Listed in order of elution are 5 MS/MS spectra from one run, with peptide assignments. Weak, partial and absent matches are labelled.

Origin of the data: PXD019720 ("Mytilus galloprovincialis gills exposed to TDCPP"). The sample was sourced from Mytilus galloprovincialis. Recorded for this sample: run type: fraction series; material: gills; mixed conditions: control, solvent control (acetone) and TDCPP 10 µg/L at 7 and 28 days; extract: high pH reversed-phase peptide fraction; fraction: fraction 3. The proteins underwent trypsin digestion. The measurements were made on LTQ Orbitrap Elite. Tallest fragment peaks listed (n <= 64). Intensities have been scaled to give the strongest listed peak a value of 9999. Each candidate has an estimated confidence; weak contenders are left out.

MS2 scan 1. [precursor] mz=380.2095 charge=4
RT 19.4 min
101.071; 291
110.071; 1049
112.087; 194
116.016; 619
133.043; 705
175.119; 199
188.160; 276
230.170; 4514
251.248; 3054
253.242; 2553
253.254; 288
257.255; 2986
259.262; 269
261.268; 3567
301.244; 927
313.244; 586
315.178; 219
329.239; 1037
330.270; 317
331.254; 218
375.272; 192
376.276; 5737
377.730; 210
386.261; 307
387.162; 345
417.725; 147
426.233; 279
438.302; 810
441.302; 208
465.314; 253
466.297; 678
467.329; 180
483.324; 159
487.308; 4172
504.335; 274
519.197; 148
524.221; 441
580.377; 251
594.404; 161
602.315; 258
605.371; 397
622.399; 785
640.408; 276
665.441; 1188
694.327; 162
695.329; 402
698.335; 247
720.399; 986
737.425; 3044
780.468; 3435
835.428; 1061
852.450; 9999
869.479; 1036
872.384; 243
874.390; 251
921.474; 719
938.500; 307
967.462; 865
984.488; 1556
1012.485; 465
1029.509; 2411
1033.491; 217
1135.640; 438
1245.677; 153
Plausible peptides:
1. (+229.16)-VHRDDC(+57.02)QK(+229.16) as its M+2 isotope 99%
Annotation:
101.071; 291 "immonium Q"
110.071; 1049 "immonium H"
112.087; 194 "immonium R-NH3"
116.016; 619 "n/a"
133.043; 705 "immonium C(cam)"
175.119; 199 "n/a"
188.160; 276 "n/a"
230.170; 4514 "whole tag"
251.248; 3054 "n/a"
253.242; 2553 "n/a"
253.254; 288 "n/a"
257.255; 2986 "n/a"
259.262; 269 "n/a"
261.268; 3567 "n/a"
301.244; 927 "a1"
313.244; 586 "n/a"
315.178; 219 "n/a"
329.239; 1037 "b1"
330.270; 317 "n/a"
331.254; 218 "n/a"
375.272; 192 "n/a"
376.276; 5737 "y1"
377.730; 210 "n/a"
386.261; 307 "n/a"
387.162; 345 "int RDD"
417.725; 147 "b5-H2O(2+)"
426.233; 279 "n/a"
438.302; 810 "a2"
441.302; 208 "n/a"
465.314; 253 "n/a"
466.297; 678 "b2"
467.329; 180 "n/a"
483.324; 159 "n/a"
487.308; 4172 "y2-NH3"
504.335; 274 "y2"
519.197; 148 "n/a"
524.221; 441 "int HRDD"
580.377; 251 "n/a"
594.404; 161 "a3"
602.315; 258 "n/a"
605.371; 397 "b3-NH3"
622.399; 785 "b3"
640.408; 276 "n/a"
665.441; 1188 "n/a"
694.327; 162 "n/a"
695.329; 402 "n/a"
698.335; 247 "n/a"
720.399; 986 "b4-NH3"
737.425; 3044 "b4"
780.468; 3435 "n/a"
835.428; 1061 "b5-NH3"
852.450; 9999 "b5"
869.479; 1036 "n/a"
872.384; 243 "n/a"
874.390; 251 "n/a"
921.474; 719 "n/a"
938.500; 307 "n/a"
967.462; 865 "n/a"
984.488; 1556 "a6"
1012.485; 465 "b6"
1029.509; 2411 "n/a"
1033.491; 217 "y6-NH3"
1135.640; 438 "n/a"
1245.677; 153 "n/a"

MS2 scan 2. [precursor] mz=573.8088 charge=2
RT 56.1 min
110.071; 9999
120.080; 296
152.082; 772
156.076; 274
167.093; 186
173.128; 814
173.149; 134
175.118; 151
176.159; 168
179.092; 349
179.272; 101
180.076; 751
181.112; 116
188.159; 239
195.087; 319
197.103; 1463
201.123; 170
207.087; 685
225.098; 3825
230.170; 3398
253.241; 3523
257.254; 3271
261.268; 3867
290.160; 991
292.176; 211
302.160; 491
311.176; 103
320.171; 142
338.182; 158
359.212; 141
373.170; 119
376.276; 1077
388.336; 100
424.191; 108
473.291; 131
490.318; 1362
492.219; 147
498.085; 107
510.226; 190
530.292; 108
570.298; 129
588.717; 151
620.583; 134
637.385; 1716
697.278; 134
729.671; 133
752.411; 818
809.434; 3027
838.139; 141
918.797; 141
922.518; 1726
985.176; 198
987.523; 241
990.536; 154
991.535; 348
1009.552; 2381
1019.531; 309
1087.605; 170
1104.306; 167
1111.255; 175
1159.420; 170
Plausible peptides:
1. HSIGDFNK(+229.16) 99%
Annotation:
110.071; 9999 "immonium H"
120.080; 296 "immonium F"
152.082; 772 "n/a"
156.076; 274 "n/a"
167.093; 186 "n/a"
173.128; 814 "int SI-CO"
173.149; 134 "n/a"
175.118; 151 "n/a"
176.159; 168 "n/a"
179.092; 349 "n/a"
179.272; 101 "n/a"
180.076; 751 "n/a"
181.112; 116 "n/a"
188.159; 239 "n/a"
195.087; 319 "n/a"
197.103; 1463 "a2"
201.123; 170 "int SI"
207.087; 685 "b2-H2O"
225.098; 3825 "b2"
230.170; 3398 "whole tag"
253.241; 3523 "n/a"
257.254; 3271 "n/a"
261.268; 3867 "n/a"
290.160; 991 "n/a"
292.176; 211 "n/a"
302.160; 491 "n/a"
311.176; 103 "n/a"
320.171; 142 "b3-H2O"
338.182; 158 "b3"
359.212; 141 "n/a"
373.170; 119 "int SIGD"
376.276; 1077 "y1"
388.336; 100 "n/a"
424.191; 108 "n/a"
473.291; 131 "y2-NH3"
490.318; 1362 "y2"
492.219; 147 "b5-H2O"
498.085; 107 "n/a"
510.226; 190 "b5"
530.292; 108 "n/a"
570.298; 129 "n/a"
588.717; 151 "n/a"
620.583; 134 "n/a"
637.385; 1716 "y3"
697.278; 134 "n/a"
729.671; 133 "n/a"
752.411; 818 "y4"
809.434; 3027 "y5"
838.139; 141 "n/a"
918.797; 141 "n/a"
922.518; 1726 "y6"
985.176; 198 "n/a"
987.523; 241 "n/a"
990.536; 154 "n/a"
991.535; 348 "y7-H2O"
1009.552; 2381 "y7"
1019.531; 309 "n/a"
1087.605; 170 "n/a"
1104.306; 167 "n/a"
1111.255; 175 "n/a"
1159.420; 170 "n/a"

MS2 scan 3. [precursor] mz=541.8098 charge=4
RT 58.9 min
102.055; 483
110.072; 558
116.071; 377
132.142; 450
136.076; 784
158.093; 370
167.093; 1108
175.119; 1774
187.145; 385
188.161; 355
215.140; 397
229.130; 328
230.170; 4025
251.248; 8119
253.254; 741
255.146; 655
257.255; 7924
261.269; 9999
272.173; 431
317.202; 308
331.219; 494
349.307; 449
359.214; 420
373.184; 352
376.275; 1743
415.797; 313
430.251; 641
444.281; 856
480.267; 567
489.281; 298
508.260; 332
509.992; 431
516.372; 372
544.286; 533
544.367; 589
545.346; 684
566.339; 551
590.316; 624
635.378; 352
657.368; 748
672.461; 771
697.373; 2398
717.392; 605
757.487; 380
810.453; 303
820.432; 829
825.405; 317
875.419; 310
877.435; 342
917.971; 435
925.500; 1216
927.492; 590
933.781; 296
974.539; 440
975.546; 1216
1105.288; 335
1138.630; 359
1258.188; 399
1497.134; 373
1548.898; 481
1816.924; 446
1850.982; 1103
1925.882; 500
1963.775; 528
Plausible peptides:
1. (+229.16)-SK(+229.16)DEN(+0.98)GK(+229.16)EVVSGAR 65%
Annotation:
102.055; 483 "immonium E"
110.072; 558 "n/a"
116.071; 377 "n/a"
132.142; 450 "n/a"
136.076; 784 "n/a"
158.093; 370 "y1-NH3"
167.093; 1108 "n/a"
175.119; 1774 "y1"
187.145; 385 "n/a"
188.161; 355 "n/a"
215.140; 397 "n/a"
229.130; 328 "y2-NH3"
230.170; 4025 "whole tag"
251.248; 8119 "n/a"
253.254; 741 "n/a"
255.146; 655 "n/a"
257.255; 7924 "n/a"
261.269; 9999 "n/a"
272.173; 431 "n/a"
317.202; 308 "b1"
331.219; 494 "n/a"
349.307; 449 "n/a"
359.214; 420 "n/a"
373.184; 352 "y4-NH3"
376.275; 1743 "n/a"
415.797; 313 "n/a"
430.251; 641 "n/a"
444.281; 856 "n/a"
480.267; 567 "n/a"
489.281; 298 "y5"
508.260; 332 "n/a"
509.992; 431 "n/a"
516.372; 372 "n/a"
544.286; 533 "n/a"
544.367; 589 "n/a"
545.346; 684 "n/a"
566.339; 551 "y9(2+)"
590.316; 624 "n/a"
635.378; 352 "n/a"
657.368; 748 "n/a"
672.461; 771 "n/a"
697.373; 2398 "n/a"
717.392; 605 "y7"
757.487; 380 "n/a"
810.453; 303 "n/a"
820.432; 829 "n/a"
825.405; 317 "n/a"
875.419; 310 "n/a"
877.435; 342 "n/a"
917.971; 435 "n/a"
925.500; 1216 "n/a"
927.492; 590 "n/a"
933.781; 296 "n/a"
974.539; 440 "n/a"
975.546; 1216 "n/a"
1105.288; 335 "n/a"
1138.630; 359 "n/a"
1258.188; 399 "n/a"
1497.134; 373 "n/a"
1548.898; 481 "n/a"
1816.924; 446 "n/a"
1850.982; 1103 "n/a"
1925.882; 500 "n/a"
1963.775; 528 "n/a"

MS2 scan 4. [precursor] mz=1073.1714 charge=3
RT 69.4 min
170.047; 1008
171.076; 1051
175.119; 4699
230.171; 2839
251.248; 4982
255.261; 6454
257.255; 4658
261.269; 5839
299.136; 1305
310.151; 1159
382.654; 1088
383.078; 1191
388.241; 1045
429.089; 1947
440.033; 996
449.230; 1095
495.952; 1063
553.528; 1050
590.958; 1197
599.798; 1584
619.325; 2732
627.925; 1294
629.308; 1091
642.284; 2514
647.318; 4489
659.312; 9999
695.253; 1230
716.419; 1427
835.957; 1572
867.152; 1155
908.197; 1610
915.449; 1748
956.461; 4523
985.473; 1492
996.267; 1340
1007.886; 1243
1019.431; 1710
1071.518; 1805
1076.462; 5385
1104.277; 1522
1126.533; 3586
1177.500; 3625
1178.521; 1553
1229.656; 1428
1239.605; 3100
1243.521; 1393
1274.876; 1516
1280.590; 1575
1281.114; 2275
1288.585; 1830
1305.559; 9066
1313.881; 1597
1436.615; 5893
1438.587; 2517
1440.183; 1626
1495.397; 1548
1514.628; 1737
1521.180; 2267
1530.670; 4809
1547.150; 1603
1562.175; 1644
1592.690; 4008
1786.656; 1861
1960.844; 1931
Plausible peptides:
1. (+229.16)-GESGSP(+15.99)GRP(+15.99)GLP(+15.99)GQAGVMGATGSSGEP(+15.99)GAAGDR 40%
Annotation:
170.047; 1008 "n/a"
171.076; 1051 "int P(+15.99)G"
175.119; 4699 "y1"
230.171; 2839 "whole tag"
251.248; 4982 "n/a"
255.261; 6454 "n/a"
257.255; 4658 "n/a"
261.269; 5839 "n/a"
299.136; 1305 "int P(+15.99)GQ"
310.151; 1159 "n/a"
382.654; 1088 "n/a"
383.078; 1191 "n/a"
388.241; 1045 "a2"
429.089; 1947 "n/a"
440.033; 996 "n/a"
449.230; 1095 "n/a"
495.952; 1063 "n/a"
553.528; 1050 "n/a"
590.958; 1197 "n/a"
599.798; 1584 "n/a"
619.325; 2732 "a5"
627.925; 1294 "n/a"
629.308; 1091 "b5-H2O"
642.284; 2514 "y7-NH3"
647.318; 4489 "b5"
659.312; 9999 "y7"
695.253; 1230 "n/a"
716.419; 1427 "n/a"
835.957; 1572 "n/a"
867.152; 1155 "n/a"
908.197; 1610 "n/a"
915.449; 1748 "n/a"
956.461; 4523 "b8-NH3"
985.473; 1492 "b19(2+)"
996.267; 1340 "n/a"
1007.886; 1243 "n/a"
1019.431; 1710 "y11"
1071.518; 1805 "b21(2+)"
1076.462; 5385 "y12"
1104.277; 1522 "n/a"
1126.533; 3586 "b10-NH3"
1177.500; 3625 "y13"
1178.521; 1553 "n/a"
1229.656; 1428 "n/a"
1239.605; 3100 "b11-NH3"
1243.521; 1393 "n/a"
1274.876; 1516 "n/a"
1280.590; 1575 "n/a"
1281.114; 2275 "n/a"
1288.585; 1830 "n/a"
1305.559; 9066 "y15"
1313.881; 1597 "n/a"
1436.615; 5893 "y16"
1438.587; 2517 "n/a"
1440.183; 1626 "n/a"
1495.397; 1548 "n/a"
1514.628; 1737 "n/a"
1521.180; 2267 "n/a"
1530.670; 4809 "n/a"
1547.150; 1603 "n/a"
1562.175; 1644 "n/a"
1592.690; 4008 "y18"
1786.656; 1861 "n/a"
1960.844; 1931 "n/a"

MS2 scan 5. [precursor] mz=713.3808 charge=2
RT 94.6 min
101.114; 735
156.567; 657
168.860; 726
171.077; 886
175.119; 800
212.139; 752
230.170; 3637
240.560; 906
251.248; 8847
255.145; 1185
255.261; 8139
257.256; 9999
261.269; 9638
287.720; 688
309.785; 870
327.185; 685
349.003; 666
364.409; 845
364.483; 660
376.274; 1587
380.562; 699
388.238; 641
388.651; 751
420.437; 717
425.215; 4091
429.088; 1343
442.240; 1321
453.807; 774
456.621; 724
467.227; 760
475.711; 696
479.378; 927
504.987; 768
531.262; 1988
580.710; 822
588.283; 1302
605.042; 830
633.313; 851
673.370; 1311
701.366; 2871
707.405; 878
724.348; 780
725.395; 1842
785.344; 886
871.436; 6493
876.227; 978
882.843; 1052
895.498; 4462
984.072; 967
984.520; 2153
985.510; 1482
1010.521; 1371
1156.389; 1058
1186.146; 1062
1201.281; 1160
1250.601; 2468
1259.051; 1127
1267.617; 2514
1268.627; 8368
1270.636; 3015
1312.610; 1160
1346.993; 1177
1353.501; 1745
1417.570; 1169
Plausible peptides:
1. (+229.16)-GEDGLP(+15.99)GLP(+15.99)GPR 75%
Annotation:
101.114; 735 "n/a"
156.567; 657 "n/a"
168.860; 726 "n/a"
171.077; 886 "n/a"
175.119; 800 "y1"
212.139; 752 "n/a"
230.170; 3637 "whole tag"
240.560; 906 "n/a"
251.248; 8847 "n/a"
255.145; 1185 "y2-NH3"
255.261; 8139 "n/a"
257.256; 9999 "n/a"
261.269; 9638 "n/a"
287.720; 688 "n/a"
309.785; 870 "n/a"
327.185; 685 "n/a"
349.003; 666 "n/a"
364.409; 845 "n/a"
364.483; 660 "n/a"
376.274; 1587 "n/a"
380.562; 699 "n/a"
388.238; 641 "a2"
388.651; 751 "n/a"
420.437; 717 "n/a"
425.215; 4091 "y4-NH3"
429.088; 1343 "n/a"
442.240; 1321 "y4"
453.807; 774 "n/a"
456.621; 724 "n/a"
467.227; 760 "n/a"
475.711; 696 "n/a"
479.378; 927 "n/a"
504.987; 768 "n/a"
531.262; 1988 "b3"
580.710; 822 "n/a"
588.283; 1302 "b4"
605.042; 830 "n/a"
633.313; 851 "n/a"
673.370; 1311 "a5"
701.366; 2871 "b5"
707.405; 878 "n/a"
724.348; 780 "n/a"
725.395; 1842 "y7"
785.344; 886 "n/a"
871.436; 6493 "b7"
876.227; 978 "n/a"
882.843; 1052 "n/a"
895.498; 4462 "y9"
984.072; 967 "n/a"
984.520; 2153 "b8"
985.510; 1482 "n/a"
1010.521; 1371 "y10"
1156.389; 1058 "n/a"
1186.146; 1062 "n/a"
1201.281; 1160 "n/a"
1250.601; 2468 "n/a"
1259.051; 1127 "n/a"
1267.617; 2514 "n/a"
1268.627; 8368 "n/a"
1270.636; 3015 "n/a"
1312.610; 1160 "n/a"
1346.993; 1177 "n/a"
1353.501; 1745 "n/a"
1417.570; 1169 "n/a"